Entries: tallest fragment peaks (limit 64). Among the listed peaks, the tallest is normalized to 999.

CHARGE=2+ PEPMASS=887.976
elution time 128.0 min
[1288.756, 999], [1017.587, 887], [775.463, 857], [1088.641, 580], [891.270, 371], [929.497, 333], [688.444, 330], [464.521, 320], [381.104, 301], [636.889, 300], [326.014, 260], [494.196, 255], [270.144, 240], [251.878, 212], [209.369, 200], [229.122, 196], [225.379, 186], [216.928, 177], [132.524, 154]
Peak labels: 688.444 y6 | 775.463 y7 +S | 1017.587 y9 +EL | 1088.641 y10 +A | 1288.756 y12 +SL | 229.122 b2 +LD
Match: LDEESLAELSSLSILR 90%
Intensity explained: 54%; Backbone bonds with an ion: 6 of 15; From protein: Leucine-rich repeats and immunoglobulin-like domains protein 1 (Lrig1, P70193); Position in protein: 324-339; Precursor neutral mass: 1773.937 Da; Stretches of unproven order: L1-D2, S5-L6, E8-L9, S11-R16

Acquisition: The material is from Mus musculus. Lysis in 100 mM sodium carbonate; 20,000 g pellet as membrane fraction solubilised in RIPA; FASP digestion with trypsin/LysC; nano-LC C18 EASY-Spray column on Q Exactive, label-free (LFQ). Conditions of this sample: strain: 4T1; tumor type: breast cancer; extract: membrane-enriched fraction. Peptides were produced with trypsin as the protease. Instrument used: Q Exactive. Fragmentation used: HCD.